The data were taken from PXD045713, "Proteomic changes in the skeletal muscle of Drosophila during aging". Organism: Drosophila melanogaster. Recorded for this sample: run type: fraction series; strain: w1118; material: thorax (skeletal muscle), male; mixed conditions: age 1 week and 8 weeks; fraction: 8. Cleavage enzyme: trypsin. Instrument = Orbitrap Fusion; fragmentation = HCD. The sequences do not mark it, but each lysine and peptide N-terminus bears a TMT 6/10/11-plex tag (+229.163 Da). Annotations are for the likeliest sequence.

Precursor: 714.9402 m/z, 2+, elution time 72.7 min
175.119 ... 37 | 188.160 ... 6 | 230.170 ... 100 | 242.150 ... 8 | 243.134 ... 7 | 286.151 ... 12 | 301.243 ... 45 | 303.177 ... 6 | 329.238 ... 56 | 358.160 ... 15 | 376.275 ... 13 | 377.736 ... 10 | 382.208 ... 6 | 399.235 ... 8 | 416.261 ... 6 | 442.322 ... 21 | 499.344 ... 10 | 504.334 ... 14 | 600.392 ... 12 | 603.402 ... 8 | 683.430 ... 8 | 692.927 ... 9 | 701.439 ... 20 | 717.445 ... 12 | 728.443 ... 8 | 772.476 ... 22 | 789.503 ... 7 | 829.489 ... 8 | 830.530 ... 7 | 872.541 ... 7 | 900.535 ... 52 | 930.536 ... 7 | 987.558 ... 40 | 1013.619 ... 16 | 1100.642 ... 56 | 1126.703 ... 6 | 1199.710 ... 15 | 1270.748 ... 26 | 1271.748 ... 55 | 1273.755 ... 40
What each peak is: y1 +R = 175.119; y2 +Q = 303.177; y3 +L = 416.261; y6 +AQI = 728.443; y7 +T = 829.489; y8 +T = 930.536; y9 +G = 987.558; y10 +L = 1100.642; b1 +V = 329.238; b2 +L = 442.322; b3 +G = 499.344; b4 +T = 600.392; b5 +T = 701.439; b6 +A = 772.476; b7 +Q = 900.535; b8 +I = 1013.619; b9 +L = 1126.703; y2-NH3 = 286.151; y3-NH3 = 399.235; b5-H2O = 683.430; a1 = 301.243; a7 = 872.541; internal-QI = 242.150; cleaved tag = 230.170
Best hit: VLGTTAQILQR - confident, 99%
Modifications: only the fixed ones
Molecular formula: C60[13C]4H114N17[15N]O18
Calculated monoisotopic mass: 1427.8663 Da
Mass error: -0.3 ppm
Cleavages seen: 10 of 10
Residues whose order the peaks leave open: none